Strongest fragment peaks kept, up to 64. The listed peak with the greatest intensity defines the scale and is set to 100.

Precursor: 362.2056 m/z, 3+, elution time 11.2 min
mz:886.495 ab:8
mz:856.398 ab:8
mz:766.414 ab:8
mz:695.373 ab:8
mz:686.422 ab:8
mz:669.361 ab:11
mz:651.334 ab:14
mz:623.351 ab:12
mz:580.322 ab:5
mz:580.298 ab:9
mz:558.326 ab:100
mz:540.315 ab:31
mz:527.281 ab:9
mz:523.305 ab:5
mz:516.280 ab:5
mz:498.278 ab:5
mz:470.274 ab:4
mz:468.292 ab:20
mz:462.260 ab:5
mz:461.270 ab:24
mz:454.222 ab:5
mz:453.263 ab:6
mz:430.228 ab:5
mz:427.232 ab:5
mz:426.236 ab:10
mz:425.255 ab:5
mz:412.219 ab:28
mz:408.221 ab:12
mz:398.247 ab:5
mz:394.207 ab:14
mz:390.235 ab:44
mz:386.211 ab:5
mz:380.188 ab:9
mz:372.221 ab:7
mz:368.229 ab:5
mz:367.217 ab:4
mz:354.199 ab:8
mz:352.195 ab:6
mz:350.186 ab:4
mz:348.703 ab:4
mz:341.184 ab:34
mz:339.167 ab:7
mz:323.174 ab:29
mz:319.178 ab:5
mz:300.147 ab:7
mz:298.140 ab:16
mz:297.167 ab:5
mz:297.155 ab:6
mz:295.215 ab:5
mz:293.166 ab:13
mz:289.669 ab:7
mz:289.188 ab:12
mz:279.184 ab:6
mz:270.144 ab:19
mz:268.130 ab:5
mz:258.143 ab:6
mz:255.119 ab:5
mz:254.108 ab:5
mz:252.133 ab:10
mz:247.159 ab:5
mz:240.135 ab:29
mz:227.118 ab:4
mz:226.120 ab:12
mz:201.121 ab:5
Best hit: TPAEKPATAAK
Est. probability: 0.99
Alternative assignments: none
Elemental formula: C47H81N13O16
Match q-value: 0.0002
Order taken from the database: T1-P2, A9-K11
Annotation:
mz:886.495 ab:8 (y9)
mz:856.398 ab:8 (?)
mz:766.414 ab:8 (?)
mz:695.373 ab:8 (b7)
mz:686.422 ab:8 (y7)
mz:669.361 ab:11 (?)
mz:651.334 ab:14 (?)
mz:623.351 ab:12 (?)
mz:580.322 ab:5 (?)
mz:580.298 ab:9 (?)
mz:558.326 ab:100 (y6)
mz:540.315 ab:31 (y6-H2O)
mz:527.281 ab:9 (b5)
mz:523.305 ab:5 (?)
mz:516.280 ab:5 (?)
mz:498.278 ab:5 (?)
mz:470.274 ab:4 (?)
mz:468.292 ab:20 (?)
mz:462.260 ab:5 (?)
mz:461.270 ab:24 (y5)
mz:454.222 ab:5 (?)
mz:453.263 ab:6 (?)
mz:430.228 ab:5 (?)
mz:427.232 ab:5 (?)
mz:426.236 ab:10 (int PAEK)
mz:425.255 ab:5 (?)
mz:412.219 ab:28 (int PATAA)
mz:408.221 ab:12 (?)
mz:398.247 ab:5 (?)
mz:394.207 ab:14 (?)
mz:390.235 ab:44 (y4)
mz:386.211 ab:5 (?)
mz:380.188 ab:9 (?)
mz:372.221 ab:7 (y4-H2O)
mz:368.229 ab:5 (?)
mz:367.217 ab:4 (?)
mz:354.199 ab:8 (?)
mz:352.195 ab:6 (?)
mz:350.186 ab:4 (?)
mz:348.703 ab:4 (?)
mz:341.184 ab:34 (int PATA)
mz:339.167 ab:7 (?)
mz:323.174 ab:29 (?)
mz:319.178 ab:5 (?)
mz:300.147 ab:7 (?)
mz:298.140 ab:16 (int PAE)
mz:297.167 ab:5 (?)
mz:297.155 ab:6 (?)
mz:295.215 ab:5 (?)
mz:293.166 ab:13 (?)
mz:289.669 ab:7 (?)
mz:289.188 ab:12 (y3)
mz:279.184 ab:6 (?)
mz:270.144 ab:19 (b3)
mz:268.130 ab:5 (?)
mz:258.143 ab:6 (?)
mz:255.119 ab:5 (?)
mz:254.108 ab:5 (?)
mz:252.133 ab:10 (b3-H2O)
mz:247.159 ab:5 (?)
mz:240.135 ab:29 (?)
mz:227.118 ab:4 (?)
mz:226.120 ab:12 (?)
mz:201.121 ab:5 (y2-NH3)

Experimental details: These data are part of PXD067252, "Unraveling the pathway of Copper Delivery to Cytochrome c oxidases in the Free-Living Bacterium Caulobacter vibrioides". The biological source of the sample is Caulobacter vibrioides NA1000. Digestion enzyme: trypsin. Instrument = timsTOF Pro.